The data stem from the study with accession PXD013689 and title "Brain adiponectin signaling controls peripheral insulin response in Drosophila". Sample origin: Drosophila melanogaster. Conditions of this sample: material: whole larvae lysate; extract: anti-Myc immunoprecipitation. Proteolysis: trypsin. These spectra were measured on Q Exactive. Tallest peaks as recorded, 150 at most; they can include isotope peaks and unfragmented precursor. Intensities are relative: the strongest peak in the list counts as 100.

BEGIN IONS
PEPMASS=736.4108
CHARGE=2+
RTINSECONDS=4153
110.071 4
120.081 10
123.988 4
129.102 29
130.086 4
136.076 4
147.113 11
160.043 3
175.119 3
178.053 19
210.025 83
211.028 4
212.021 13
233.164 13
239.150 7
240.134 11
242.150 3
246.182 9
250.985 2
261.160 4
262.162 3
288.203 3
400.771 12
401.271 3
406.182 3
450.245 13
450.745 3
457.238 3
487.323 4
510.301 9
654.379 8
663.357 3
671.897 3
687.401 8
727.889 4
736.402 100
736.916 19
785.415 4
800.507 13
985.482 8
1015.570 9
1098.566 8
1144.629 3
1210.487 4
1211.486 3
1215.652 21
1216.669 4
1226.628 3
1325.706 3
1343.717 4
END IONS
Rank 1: KQAESQIAELQVK
How sure: very strong, 99%
Modifications: none | Molecular formula: C63H110N18O22 | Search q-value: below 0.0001 | Stretches of unproven order: S5-I7, A8-E9
Assignments: [(147.113, "y1"), (246.182, "y2"), (487.323, "y4"), (687.401, "y6"), (1015.570, "y9"), (1144.629, "y10"), (1215.652, "y11"), (1343.717, "y12"), (457.238, "b4"), (785.415, "b7"), (985.482, "b9"), (1098.566, "b10"), (1226.628, "b11"), (1325.706, "b12"), (663.357, "b12^2"), (129.102, "y1-H2O"), (130.086, "y1-NH3"), (239.150, "b2-H2O"), (240.134, "b2-NH3"), (727.889, "p-NH3^2")]